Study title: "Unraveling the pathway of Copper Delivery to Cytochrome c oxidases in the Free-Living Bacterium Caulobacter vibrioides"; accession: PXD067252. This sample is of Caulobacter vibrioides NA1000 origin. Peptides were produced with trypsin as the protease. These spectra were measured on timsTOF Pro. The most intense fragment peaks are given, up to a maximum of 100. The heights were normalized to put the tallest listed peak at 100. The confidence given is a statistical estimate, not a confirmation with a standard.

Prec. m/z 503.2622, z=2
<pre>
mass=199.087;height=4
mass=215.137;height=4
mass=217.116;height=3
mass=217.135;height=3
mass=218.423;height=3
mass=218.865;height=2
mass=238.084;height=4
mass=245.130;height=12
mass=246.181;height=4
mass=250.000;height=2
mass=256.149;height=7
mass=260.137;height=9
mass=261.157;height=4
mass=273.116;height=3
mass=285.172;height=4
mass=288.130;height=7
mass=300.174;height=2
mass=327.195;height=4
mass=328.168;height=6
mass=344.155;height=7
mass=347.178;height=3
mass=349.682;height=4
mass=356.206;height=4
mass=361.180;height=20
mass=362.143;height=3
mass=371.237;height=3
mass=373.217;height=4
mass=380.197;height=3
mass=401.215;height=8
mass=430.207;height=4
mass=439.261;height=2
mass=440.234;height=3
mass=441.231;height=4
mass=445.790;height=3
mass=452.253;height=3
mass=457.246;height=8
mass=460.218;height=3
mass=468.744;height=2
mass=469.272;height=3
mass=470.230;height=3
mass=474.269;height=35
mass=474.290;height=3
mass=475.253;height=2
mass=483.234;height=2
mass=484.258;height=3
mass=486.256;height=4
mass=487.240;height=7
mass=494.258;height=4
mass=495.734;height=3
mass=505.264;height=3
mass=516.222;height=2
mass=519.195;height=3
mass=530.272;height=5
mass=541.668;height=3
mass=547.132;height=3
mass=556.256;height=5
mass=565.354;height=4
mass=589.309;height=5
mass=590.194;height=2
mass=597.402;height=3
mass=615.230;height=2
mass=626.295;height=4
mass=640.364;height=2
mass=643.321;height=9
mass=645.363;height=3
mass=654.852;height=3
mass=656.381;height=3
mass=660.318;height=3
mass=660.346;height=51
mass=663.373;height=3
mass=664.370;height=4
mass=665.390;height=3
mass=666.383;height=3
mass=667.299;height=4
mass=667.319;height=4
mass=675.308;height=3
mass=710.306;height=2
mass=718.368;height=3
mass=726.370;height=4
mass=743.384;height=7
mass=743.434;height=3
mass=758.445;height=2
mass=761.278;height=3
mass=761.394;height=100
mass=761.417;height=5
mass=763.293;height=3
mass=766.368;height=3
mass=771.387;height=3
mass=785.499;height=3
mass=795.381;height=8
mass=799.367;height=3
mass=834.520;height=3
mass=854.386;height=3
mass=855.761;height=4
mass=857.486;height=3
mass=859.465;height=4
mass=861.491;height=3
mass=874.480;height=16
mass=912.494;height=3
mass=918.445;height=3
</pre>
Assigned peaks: 215.137 -> int(LT), 217.135 -> a2, 245.130 -> b2, 273.116 -> y2-NH3, 328.168 -> b3-H2O, 344.155 -> y3-NH3, 361.180 -> y3, 457.246 -> y4-NH3, 474.269 -> y4, 494.258 -> precursor-H2O²⁺, 643.321 -> y5-NH3, 660.346 -> y5, 743.384 -> y6-H2O, 761.394 -> y6, 874.480 -> y7
Plausible peptides:
- MLTWLADR, 99%
Intensity explained: 49%
Species: Caulobacter vibrioides
Precursor neutral mass: 1004.510 Da
Peptide ends: one end was not made by the enzyme